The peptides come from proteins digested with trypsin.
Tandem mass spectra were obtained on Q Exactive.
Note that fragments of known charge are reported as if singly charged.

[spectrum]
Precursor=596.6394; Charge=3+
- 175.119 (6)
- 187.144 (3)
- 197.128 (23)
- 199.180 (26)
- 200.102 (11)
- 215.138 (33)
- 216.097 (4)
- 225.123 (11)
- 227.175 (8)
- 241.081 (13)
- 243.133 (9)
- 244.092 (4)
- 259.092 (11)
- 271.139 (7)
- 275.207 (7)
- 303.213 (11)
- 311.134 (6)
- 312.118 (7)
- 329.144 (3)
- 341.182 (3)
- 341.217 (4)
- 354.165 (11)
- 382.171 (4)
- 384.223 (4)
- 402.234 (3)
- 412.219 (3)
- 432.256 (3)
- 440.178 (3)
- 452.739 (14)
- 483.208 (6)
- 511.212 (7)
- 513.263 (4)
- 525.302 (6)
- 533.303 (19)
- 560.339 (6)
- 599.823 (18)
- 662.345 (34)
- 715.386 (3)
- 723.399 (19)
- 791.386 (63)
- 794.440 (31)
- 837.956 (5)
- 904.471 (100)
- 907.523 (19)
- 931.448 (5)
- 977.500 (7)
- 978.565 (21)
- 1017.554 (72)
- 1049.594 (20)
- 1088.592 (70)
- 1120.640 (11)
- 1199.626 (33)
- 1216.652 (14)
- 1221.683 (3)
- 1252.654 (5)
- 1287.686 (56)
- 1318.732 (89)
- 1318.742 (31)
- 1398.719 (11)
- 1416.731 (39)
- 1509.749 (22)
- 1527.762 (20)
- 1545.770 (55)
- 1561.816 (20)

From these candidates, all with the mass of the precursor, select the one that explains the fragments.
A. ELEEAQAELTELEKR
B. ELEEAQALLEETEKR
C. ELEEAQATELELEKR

B: ELEEAQALLEETEKR.

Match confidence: 0.99
Interpreted peaks: {"y1": 175.119, "y2": 303.213, "y3": 432.256, "y4": 533.303, "y5": 662.345, "y6": 791.386, "y7": 904.471, "y7^2": 452.739, "y8": 1017.554, "y9": 1088.592, "y10": 1216.652, "y11": 1287.686, "y12": 1416.731, "y13": 1545.770, "b2": 243.133, "y10-NH3": 1199.626, "y10-H2O^2": 599.823, "y12-H2O": 1398.719, "y13-H2O": 1527.762, "b2-H2O": 225.123, "b3-H2O": 354.165, "b4-H2O": 483.208, "a2": 215.138, "LL-CO internal": 199.180, "AQ internal": 200.102, "LL internal": 227.175, "EE-H2O internal": 241.081, "EE internal": 259.092, "AQA internal": 271.139, "EAQ-H2O internal": 311.134, "EAQ internal": 329.144, "AQAL internal": 384.223}